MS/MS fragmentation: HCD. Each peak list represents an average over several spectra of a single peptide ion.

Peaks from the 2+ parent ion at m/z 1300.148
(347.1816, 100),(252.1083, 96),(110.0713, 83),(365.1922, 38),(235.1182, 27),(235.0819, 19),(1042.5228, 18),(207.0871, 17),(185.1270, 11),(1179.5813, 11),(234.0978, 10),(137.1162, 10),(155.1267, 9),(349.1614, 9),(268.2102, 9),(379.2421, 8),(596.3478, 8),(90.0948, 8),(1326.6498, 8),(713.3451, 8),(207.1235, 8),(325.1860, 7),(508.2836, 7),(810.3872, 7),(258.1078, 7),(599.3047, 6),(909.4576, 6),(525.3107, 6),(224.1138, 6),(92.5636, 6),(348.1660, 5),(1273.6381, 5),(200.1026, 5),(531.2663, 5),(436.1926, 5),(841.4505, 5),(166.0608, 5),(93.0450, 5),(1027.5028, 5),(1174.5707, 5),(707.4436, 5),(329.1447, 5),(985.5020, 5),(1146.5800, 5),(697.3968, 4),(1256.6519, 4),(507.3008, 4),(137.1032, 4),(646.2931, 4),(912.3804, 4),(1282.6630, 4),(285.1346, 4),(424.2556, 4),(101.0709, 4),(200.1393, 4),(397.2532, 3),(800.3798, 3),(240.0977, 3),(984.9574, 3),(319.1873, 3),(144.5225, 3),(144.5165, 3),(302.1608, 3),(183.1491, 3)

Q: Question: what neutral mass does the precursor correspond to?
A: Neutral mass: 2598.281 Da; formula: (m/z − 1.00728) × 2.

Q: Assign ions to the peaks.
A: b3-18 at 347.1816 | b2 at 252.1083 | imm H at 110.0713 | b3 at 365.1922 | int PH at 235.1182 | b2-17 at 235.0819 | y11 at 1042.5228 | y12 at 1179.5813 | b2-18 at 234.0978 | y1-18 at 137.1162 | y1 at 155.1267 | int PHN at 349.1614 | y2 at 268.2102 | y3-18 at 379.2421 | y5 at 596.3478 | y13 at 1326.6498 | b6 at 713.3451 | int PH-28 at 207.1235 | int NLP at 325.1860 | y4-17 at 508.2836 | int QE at 258.1078 | b5 at 599.3047 | y4 at 525.3107 | a2 at 224.1138 | b3-17 at 348.1660 | b11 at 1273.6381 | int AQ at 200.1026 | int FVFH at 531.2663 | int PHNS at 436.1926 | y8 at 841.4505 | b9 at 1027.5028 | b10 at 1174.5707 | int AQE at 329.1447 | y10 at 985.5020 | a10 at 1146.5800 | y6 at 697.3968 | y4-18 at 507.3008 | int FH at 285.1346 | imm Q at 101.0709 | y3 at 397.2532 | b7 at 800.3798 | int QE-18 at 240.0977

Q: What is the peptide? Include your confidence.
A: HNLPHNSLNFVFHGGSGSTAQEIK(+8) - 99%